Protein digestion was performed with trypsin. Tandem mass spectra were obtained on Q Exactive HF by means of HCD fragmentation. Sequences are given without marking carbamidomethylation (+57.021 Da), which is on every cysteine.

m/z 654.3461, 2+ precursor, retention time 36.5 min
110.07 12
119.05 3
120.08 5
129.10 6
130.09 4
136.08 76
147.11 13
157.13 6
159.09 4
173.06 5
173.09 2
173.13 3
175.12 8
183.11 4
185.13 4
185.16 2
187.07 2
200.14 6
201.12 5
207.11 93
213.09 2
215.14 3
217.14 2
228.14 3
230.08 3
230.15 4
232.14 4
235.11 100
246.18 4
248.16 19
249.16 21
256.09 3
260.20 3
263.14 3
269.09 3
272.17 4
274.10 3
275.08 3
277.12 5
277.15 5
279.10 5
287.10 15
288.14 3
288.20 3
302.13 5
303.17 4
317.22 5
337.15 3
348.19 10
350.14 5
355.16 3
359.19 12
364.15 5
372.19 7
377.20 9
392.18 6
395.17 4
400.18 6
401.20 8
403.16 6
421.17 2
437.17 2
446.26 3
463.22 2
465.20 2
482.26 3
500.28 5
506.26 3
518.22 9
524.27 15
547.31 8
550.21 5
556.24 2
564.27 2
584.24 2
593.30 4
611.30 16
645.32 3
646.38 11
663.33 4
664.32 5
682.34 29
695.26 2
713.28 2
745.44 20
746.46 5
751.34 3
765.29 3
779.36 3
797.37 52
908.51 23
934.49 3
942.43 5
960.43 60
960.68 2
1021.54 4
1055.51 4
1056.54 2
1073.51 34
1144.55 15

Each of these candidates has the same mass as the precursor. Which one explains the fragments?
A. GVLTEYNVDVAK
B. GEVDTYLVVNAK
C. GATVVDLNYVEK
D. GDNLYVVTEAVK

D. Series b and y, matched ions: 3 for A, 2 for B, 1 for C and 11 for D.

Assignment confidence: almost certain
Assigned peaks: 129.10 [y1-H2O], 130.09 [y1-NH3], 136.08 [immonium Y], 147.11 [y1], 173.06 [b2], 246.18 [y2], 269.09 [b3-H2O], 287.10 [b3], 302.13 [internal TEA], 317.22 [y3], 372.19 [a4], 400.18 [b4], 401.20 [internal VTEA], 446.26 [y4], 547.31 [y5], 646.38 [y6], 745.44 [y7], 908.51 [y8], 1144.55 [b11-NH3]
Likely interfering peptide: YALYDASFETK (2+), giving 235.11 [b2], 248.16 [y2], 348.19 [b3], 377.20 [y3], 524.27 [y4], 611.30 [y5], 682.34 [y6], 797.37 [y7], 960.43 [y8], 1073.51 [y9]